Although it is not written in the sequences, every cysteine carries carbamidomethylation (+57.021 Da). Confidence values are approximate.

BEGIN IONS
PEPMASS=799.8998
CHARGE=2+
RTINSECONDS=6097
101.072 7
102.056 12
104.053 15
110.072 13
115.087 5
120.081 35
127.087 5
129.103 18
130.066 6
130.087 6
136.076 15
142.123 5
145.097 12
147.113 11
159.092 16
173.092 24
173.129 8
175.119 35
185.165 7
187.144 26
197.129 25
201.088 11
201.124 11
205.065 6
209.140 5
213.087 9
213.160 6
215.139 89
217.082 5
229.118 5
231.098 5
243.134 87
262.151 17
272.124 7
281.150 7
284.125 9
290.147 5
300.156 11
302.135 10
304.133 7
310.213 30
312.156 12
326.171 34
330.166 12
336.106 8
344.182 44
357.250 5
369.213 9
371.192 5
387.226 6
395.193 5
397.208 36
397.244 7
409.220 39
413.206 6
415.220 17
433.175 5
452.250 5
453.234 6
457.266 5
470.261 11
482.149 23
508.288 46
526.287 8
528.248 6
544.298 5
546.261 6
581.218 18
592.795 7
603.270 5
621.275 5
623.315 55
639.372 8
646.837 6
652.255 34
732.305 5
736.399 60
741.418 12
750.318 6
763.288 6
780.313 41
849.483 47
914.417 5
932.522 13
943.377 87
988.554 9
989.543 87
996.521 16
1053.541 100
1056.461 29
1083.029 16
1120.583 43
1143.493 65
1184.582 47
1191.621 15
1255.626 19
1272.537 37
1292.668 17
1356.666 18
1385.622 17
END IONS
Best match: LETAMGM(+15.99)IIDVFSR (0.99)
PTMs: oxidation on M7
Molecular formula: C69H115N17O22S2
Monoisotopic mass: 1597.7844 Da
Precursor mass error: +0.4 ppm
Intensity explained: 60%
Backbone bonds with an ion: 12 of 13
Protein's organism: Homo sapiens
Assignments: 102.06 = Imm-E, 104.05 = Imm-M, 120.08 = Imm-F, 145.10 = TA-CO internal, 173.09 = TA internal, 175.12 = y1, 201.12 = ID-CO internal, 205.07 = GM(+15.99) internal, 213.09 = ET-H2O internal, 215.14 = a2, 229.12 = ID internal, 231.10 = ET internal, 243.13 = b2, 262.15 = y2, 284.13 = ETA-H2O internal, 302.14 = ETA internal, 304.13 = TAM internal, 326.17 = b3-H2O, 336.11 = MGM(+15.99) internal, 344.18 = b3, 387.23 = a4, 397.21 = b4-H2O, 409.22 = y3, 415.22 = b4, 433.18 = ETAM internal, 508.29 = y4, 528.25 = b5-H2O, 546.26 = b5, 592.80 = y10++, 623.32 = y5, 732.31 = b7-H2O, 736.40 = y6, 750.32 = b7, 849.48 = y7, 932.52 = y8-CH4SO, 989.54 = y9-CH4SO, 996.52 = y8, 1053.54 = y9, 1120.58 = y10-CH4SO, 1184.58 = y10, 1191.62 = y11-CH4SO, 1255.63 = y11, 1292.67 = y12-CH4SO, 1356.67 = y12

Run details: The sample is from Homo sapiens. Recorded for this sample: material: bladder tissue; method: LC-MS/MS, Q Exactive HF. Fragmentation type: HCD.